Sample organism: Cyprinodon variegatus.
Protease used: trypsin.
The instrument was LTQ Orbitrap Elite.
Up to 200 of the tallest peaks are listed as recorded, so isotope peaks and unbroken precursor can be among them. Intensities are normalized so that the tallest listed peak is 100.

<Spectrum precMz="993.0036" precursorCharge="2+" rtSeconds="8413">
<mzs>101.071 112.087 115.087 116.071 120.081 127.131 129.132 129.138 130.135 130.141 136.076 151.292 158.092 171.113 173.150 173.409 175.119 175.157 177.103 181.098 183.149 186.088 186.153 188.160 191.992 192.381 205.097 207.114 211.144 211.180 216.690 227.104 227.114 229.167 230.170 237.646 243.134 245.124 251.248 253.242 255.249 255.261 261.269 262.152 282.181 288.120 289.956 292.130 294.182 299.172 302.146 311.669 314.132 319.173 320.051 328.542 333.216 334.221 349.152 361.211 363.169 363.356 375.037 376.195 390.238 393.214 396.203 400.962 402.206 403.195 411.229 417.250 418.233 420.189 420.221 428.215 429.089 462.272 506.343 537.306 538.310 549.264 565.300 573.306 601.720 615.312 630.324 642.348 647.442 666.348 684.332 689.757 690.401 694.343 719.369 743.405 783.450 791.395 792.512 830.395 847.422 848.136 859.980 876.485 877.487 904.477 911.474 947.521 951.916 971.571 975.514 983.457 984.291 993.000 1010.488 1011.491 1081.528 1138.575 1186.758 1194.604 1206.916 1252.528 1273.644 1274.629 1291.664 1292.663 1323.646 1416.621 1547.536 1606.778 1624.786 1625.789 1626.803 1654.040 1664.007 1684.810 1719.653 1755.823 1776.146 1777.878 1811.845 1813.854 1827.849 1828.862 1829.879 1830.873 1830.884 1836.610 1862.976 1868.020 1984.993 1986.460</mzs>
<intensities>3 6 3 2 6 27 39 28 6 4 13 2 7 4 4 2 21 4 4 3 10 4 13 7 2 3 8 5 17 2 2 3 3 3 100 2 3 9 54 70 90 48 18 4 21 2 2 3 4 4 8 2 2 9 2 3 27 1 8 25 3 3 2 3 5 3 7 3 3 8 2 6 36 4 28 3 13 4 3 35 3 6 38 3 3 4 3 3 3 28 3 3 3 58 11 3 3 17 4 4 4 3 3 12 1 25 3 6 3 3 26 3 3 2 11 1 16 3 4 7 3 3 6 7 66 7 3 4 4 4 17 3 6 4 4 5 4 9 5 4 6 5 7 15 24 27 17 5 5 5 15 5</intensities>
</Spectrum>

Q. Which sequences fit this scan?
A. (tmt)-MGFEPLAYQGLETGSR [99%]

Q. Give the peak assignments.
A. 101.071 Imm-Q, 112.087 Imm-R-NH3, 120.081 Imm-F, 127.131 reporter, 129.132 reporter, 129.138 reporter, 130.135 reporter, 130.141 reporter, 136.076 Imm-Y, 158.092 y1-NH3, 171.113 GL internal, 175.119 y1, 177.103 GF-CO internal, 183.149 PL-CO internal, 186.088 QG internal, 205.097 GF internal, 211.144 PL internal, 227.104 EP internal, 230.170 intact tag, 243.134 LE internal, 245.124 y2-NH3, 262.152 y2, 282.181 PLA internal, 288.120 ETG internal, 292.130 YQ internal, 299.172 QGL internal, 302.146 y3-NH3, 319.173 y3, 333.216 a1, 334.221 a1 isotope, 349.152 YQG internal, 361.211 b1, 363.169 AYQ internal, 390.238 a2, 402.206 y4-H2O, 403.195 y4-NH3, 418.233 b2, 420.189 AYQG internal, 420.221 y4, 428.215 QGLE internal, 537.306 a3, 538.310 a3 isotope, 549.264 y5, 565.300 b3, 573.306 PLAYQ internal, 630.324 PLAYQG internal, 666.348 a4, 694.343 b4, 719.369 y7, 791.395 b5, 830.395 y8-NH3, 847.422 y8, 876.485 a6, 877.487 a6 isotope, 904.477 b6, 947.521 a7, 975.514 b7, 993.000 precursor++, 1010.488 y9, 1011.491 y9 isotope, 1081.528 y10, 1138.575 b8, 1194.604 y11, 1273.644 y12-H2O, 1274.629 y12-NH3, 1291.664 y12, 1292.663 y12 isotope, 1323.646 b10, 1606.778 y15-H2O, 1624.786 y15, 1625.789 y15 isotope, 1626.803 y15 2nd isotope, 1984.993 precursor

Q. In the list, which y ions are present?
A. y1, y2, y3, y4, y5, y7, y8, y9, y10, y11, y12 and y15.